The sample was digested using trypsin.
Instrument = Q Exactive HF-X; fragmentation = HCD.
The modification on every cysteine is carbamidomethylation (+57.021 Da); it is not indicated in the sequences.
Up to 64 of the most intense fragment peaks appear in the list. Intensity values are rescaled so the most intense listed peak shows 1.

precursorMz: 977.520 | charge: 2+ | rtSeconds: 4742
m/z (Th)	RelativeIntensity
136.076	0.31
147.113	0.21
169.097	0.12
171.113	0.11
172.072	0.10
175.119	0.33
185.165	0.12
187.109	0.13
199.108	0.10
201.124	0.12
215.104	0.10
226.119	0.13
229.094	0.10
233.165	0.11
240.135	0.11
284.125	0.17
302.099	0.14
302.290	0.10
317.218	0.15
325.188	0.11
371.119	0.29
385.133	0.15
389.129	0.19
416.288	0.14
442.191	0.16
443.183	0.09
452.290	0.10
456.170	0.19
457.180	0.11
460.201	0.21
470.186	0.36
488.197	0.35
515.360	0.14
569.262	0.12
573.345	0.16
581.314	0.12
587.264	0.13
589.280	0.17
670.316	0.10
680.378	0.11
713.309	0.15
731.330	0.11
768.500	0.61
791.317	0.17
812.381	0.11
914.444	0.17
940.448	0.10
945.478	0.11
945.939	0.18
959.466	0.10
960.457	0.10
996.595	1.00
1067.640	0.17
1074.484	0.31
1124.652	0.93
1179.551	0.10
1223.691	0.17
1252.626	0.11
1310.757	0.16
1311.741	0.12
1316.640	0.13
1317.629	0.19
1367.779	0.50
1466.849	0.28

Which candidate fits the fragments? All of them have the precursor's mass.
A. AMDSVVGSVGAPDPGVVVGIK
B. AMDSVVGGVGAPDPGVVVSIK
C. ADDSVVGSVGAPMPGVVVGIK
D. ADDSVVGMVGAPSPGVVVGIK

Choice C (ADDSVVGSVGAPMPGVVVGIK). The counts of b and y ions that match are 5 for A, 1 for B, 16 for C and 12 for D.

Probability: 99%
Peak annotations: 147.113 y1; 169.097 int. AP; 171.113 int. GI; 187.109 int. SV; 226.119 int. GAP; 302.099 b3; 317.218 y3; 325.188 int. VGAP; 371.119 b4-H2O; 389.129 b4; 416.288 y4; 452.290 int. PGVVV; 470.186 b5-H2O; 488.197 b5; 515.360 y5; 569.262 b6-H2O; 581.314 int. PMPGVV; 587.264 b6; 713.309 b8-H2O; 731.330 b8; 768.500 y8; 812.381 b9-H2O; 940.448 b11-H2O; 996.595 y10; 1067.640 y11; 1124.652 y12; 1310.757 y14; 1367.779 y15; 1466.849 y16